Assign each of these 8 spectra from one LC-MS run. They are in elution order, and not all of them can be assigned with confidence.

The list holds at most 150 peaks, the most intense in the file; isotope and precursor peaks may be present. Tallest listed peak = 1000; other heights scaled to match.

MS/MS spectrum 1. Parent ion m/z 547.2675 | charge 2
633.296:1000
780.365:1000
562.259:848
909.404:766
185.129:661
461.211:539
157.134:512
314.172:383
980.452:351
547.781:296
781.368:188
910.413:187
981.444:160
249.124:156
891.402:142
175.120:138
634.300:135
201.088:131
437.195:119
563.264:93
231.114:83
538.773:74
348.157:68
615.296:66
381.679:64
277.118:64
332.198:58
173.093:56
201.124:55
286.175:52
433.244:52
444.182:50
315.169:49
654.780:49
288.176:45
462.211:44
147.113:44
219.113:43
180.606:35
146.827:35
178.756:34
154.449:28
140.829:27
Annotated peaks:
- 147.11: y(1)
- 157.13: a(2)
- 173.09: internal AE-CO
- 185.13: b(2)
- 201.09: internal AE
- 286.18: a(3)
- 314.17: b(3)
- 381.68: y(7)-H2O++
- 780.37: y(7)
- 781.37: y(7) M+1
- 891.40: y(8)-H2O
- 909.40: y(8)
- 910.41: y(8) M+1
- 980.45: y(9)
Proposed peptide: IAEAGSRM[Oxidation]DK [possible, 60%]
Measured neutral mass: 1092.520 Da

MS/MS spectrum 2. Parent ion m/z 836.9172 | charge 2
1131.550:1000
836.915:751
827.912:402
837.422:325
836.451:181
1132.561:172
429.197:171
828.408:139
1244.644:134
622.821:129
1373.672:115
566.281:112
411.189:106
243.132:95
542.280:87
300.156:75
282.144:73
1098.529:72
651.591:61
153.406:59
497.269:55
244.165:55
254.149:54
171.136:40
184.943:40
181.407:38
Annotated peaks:
- 243.13: b(2)
- 282.14: b(3)-H2O
- 300.16: b(3)
- 411.19: b(4)-H2O
- 429.20: b(4)
- 542.28: b(5)
- 566.28: y(8)++
- 622.82: y(9)++
- 827.91: parent-H2O++
- 828.41: parent-H2O++ M+1
- 836.92: parent++
- 837.42: parent++ M+1
- 1131.55: y(8)
- 1132.56: y(8) M+1
- 1244.64: y(9)
- 1373.67: y(10)
Proposed peptide: LEGEIRRMHDFNR [possible, 60%]; or EGLELPEDEEEKKK [unlikely, 15%]
Another sequence also explains some of the peaks.
Measured neutral mass: 1671.820 Da

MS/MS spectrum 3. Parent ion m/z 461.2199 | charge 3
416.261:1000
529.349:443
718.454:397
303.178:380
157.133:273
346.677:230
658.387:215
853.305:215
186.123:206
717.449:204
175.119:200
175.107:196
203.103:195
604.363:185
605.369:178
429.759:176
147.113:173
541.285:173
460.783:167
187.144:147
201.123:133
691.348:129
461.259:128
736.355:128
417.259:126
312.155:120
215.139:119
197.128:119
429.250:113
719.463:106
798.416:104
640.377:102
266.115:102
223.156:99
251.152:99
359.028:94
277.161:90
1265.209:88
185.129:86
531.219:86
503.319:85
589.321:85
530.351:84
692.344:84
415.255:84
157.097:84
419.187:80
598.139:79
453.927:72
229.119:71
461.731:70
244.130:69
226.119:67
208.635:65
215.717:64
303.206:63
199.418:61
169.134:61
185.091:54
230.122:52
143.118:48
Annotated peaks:
- 175.12: y(1)
- 186.12: b(2)
- 208.64: y(3)++
- 303.18: y(2)
- 416.26: y(3)
- 529.35: y(4)
- 530.35: y(4) M+1
- 640.38: y(5)-H2O
- 658.39: y(5)
- 853.31: b(7)
Proposed peptide: GKM[Oxidation]DM[Oxidation]EEIIQR [confident, 99%]
Modified residues: oxidation on M3 and oxidation on M5 | Elemental formula: C55H96N16O21S2 | Calculated mass: 1380.6377 Da | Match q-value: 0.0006 | Taxon: Homo sapiens | Measured neutral mass: 1380.638 Da

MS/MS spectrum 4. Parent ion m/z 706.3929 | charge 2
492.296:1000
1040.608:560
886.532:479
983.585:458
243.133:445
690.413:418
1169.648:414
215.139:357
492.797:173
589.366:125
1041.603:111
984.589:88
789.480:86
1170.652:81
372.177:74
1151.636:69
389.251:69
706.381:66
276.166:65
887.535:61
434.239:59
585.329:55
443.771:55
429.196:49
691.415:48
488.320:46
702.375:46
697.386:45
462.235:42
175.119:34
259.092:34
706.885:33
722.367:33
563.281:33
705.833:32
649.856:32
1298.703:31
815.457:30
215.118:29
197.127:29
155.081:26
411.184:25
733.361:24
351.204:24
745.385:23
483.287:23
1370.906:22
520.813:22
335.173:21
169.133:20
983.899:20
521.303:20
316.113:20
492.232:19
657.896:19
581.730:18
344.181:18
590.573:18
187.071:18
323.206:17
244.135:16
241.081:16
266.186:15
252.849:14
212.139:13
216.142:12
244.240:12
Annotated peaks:
- 155.08: internal GP
- 169.13: internal PV-CO
- 175.12: y(1)
- 187.07: internal EG
- 197.13: internal PV
- 215.14: a(2)
- 216.14: a(2) M+1
- 241.08: internal EE-H2O
- 243.13: b(2)
- 244.14: b(2) M+1
- 259.09: internal EE
- 276.17: y(2)
- 316.11: internal EEG
- 344.18: a(3)
- 351.20: internal GPPV
- 372.18: b(3)
- 389.25: y(3)
- 411.18: b(4)-H2O
- 429.20: b(4)
- 443.77: y(8)++
- 483.29: y(9)-H2O++
- 488.32: y(4)
- 492.30: y(9)++
- 492.80: y(9)++ M+1
- 520.81: y(10)++
- 585.33: y(11)++
- 589.37: y(5)
- 649.86: y(12)++
- 690.41: y(6)
- 691.42: y(6) M+1
- 697.39: parent-H2O++
- 722.37: b(7)
- 789.48: y(7)
- 886.53: y(8)
- 887.54: y(8) M+1
- 983.59: y(9)
- 984.59: y(9) M+1
- 1040.61: y(10)
- 1041.60: y(10) M+1
- 1151.64: y(11)-H2O
- 1169.65: y(11)
- 1170.65: y(11) M+1
- 1298.70: y(12)
Proposed peptide: LEEGPPVTTVLTR [confident, 99%]
Modified residues: none | Elemental formula: C62H106N16O21 | Calculated mass: 1410.7718 Da | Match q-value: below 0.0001 | Measured neutral mass: 1410.771 Da

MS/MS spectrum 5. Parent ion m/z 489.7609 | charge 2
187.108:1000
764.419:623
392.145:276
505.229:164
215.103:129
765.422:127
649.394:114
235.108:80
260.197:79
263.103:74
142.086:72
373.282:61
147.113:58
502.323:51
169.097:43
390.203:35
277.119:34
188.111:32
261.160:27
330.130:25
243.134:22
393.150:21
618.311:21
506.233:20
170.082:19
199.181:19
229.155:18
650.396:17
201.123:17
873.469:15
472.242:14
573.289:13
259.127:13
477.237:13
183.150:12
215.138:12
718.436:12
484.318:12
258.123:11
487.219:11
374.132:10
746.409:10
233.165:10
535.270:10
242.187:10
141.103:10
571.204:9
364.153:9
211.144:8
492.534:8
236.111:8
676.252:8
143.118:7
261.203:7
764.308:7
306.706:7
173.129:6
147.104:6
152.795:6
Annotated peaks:
- 147.11: y(1)
- 187.11: a(2)
- 188.11: a(2) M+1
- 215.10: b(2)
- 215.14: internal EL-CO
- 235.11: internal DF-CO
- 236.11: internal DF-CO M+1
- 242.19: y(2)-H2O
- 243.13: internal EL
- 260.20: y(2)
- 263.10: internal DF
- 277.12: internal FE
- 330.13: b(3)
- 373.28: y(3)
- 374.13: internal DFE-H2O
- 390.20: internal FEL
- 392.15: internal DFE
- 393.15: internal DFE M+1
- 484.32: y(4)-H2O
- 502.32: y(4)
- 505.23: internal DFEL
- 506.23: internal DFEL M+1
- 649.39: y(5)
- 650.40: y(5) M+1
- 746.41: y(6)-H2O
- 764.42: y(6)
- 765.42: y(6) M+1
Proposed peptide: DVDFELIK [confident, 99%]
Modified residues: none | Elemental formula: C45H71N9O15 | Calculated mass: 977.5070 Da | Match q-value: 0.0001 | Taxon: Homo sapiens | Measured neutral mass: 977.507 Da

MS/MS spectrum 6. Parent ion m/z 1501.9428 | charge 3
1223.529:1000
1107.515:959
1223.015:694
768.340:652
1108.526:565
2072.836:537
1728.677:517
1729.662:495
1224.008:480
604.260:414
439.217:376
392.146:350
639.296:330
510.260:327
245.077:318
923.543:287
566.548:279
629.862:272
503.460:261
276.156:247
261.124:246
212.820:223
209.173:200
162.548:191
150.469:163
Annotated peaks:
- 245.08: b(2)
- 261.12: internal PY
- 276.16: y(2)
- 392.15: b(3)
- 439.22: y(3)
- 510.26: y(4)
- 604.26: internal PYLDD
- 639.30: y(5)
- 768.34: y(6)
- 1107.52: y(9)
- 1108.53: y(9) M+1
- 1223.02: y(20)++
- 1728.68: y(14)
Proposed peptide: EDFFPDYEENGTDLSGAGDPYLDDIDDEM[Oxidation]DPEIEEAYEK [probable, 90%]
Modified residues: oxidation on M29 | Elemental formula: C194H271N41O81S | Calculated mass: 4502.8068 Da | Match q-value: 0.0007 | Taxon: Homo sapiens | Measured neutral mass: 4502.807 Da

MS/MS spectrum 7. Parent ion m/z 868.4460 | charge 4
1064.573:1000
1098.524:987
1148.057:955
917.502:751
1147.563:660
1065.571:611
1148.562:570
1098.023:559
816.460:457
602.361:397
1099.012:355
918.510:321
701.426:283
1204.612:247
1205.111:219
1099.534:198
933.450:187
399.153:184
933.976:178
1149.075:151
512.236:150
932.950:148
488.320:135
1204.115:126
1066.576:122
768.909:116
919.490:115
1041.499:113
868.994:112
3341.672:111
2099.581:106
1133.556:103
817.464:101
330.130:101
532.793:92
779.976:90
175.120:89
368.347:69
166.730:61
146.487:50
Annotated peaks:
- 175.12: y(1)
- 330.13: b(3)
- 399.15: b(4)-H2O
- 488.32: y(4)
- 512.24: b(5)-H2O
- 532.79: y(9)++
- 602.36: y(5)
- 701.43: y(6)
- 816.46: y(7)
- 817.46: y(7) M+1
- 917.50: y(8)
- 918.51: y(8) M+1
- 1064.57: y(9)
- 1065.57: y(9) M+1
- 1066.58: y(9) M+2
- 1098.02: b(20)++
- 1098.52: b(20)++ M+1
- 1147.56: b(21)++
- 1148.06: b(21)++ M+1
- 1148.56: b(21)++ M+2
- 1204.12: b(22)++
- 1204.61: b(22)++ M+1
- 1205.11: b(22)++ M+2
Proposed peptide: DDVSISVEEGKENILHVSENVIFTDVNSILR [probable, 90%]
Modified residues: none | Elemental formula: C150H244N40O54 | Calculated mass: 3469.7577 Da | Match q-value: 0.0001 | Taxon: Homo sapiens | Measured neutral mass: 3469.755 Da

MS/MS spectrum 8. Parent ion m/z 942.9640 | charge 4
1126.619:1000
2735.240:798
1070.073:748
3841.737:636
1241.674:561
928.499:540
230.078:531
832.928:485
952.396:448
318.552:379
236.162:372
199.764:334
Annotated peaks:
- 230.08: b(2)
- 1070.07: y(19)++
- 1126.62: y(20)++
- 1241.67: y(22)++
Proposed peptide: DNENDNQTGLWTELGNIENNFLKPLHIGLNMSK [possible, 60%]
Measured neutral mass: 3767.827 Da

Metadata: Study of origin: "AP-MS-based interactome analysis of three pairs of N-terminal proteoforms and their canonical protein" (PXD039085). The sample was obtained from Homo sapiens. The study asks whether N-terminal proteoforms (truncated or extended protein variants from the same gene) have interaction partners different from their canonical proteins. FLAG-tagged canonical (full-length) or N-terminal proteoform baits, or an eDHFR-FLAG control, were expressed in HEK293T cells and pulled down with anti-FLAG (AP-MS). This validated Virotrap interactome differences for three bait pairs (MAVS, PAIP1, EIF4A1). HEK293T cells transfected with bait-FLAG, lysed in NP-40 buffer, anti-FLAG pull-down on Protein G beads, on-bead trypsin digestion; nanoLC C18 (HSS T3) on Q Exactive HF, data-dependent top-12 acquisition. The sample: strain: HEK293T; material: cells (anti-FLAG pull-down from lysate); treatment: bait PAIP1-FLAG canonical (full-length). Enzyme used for proteolysis: trypsin. Fragmentation: HCD; instrument: Q Exactive HF.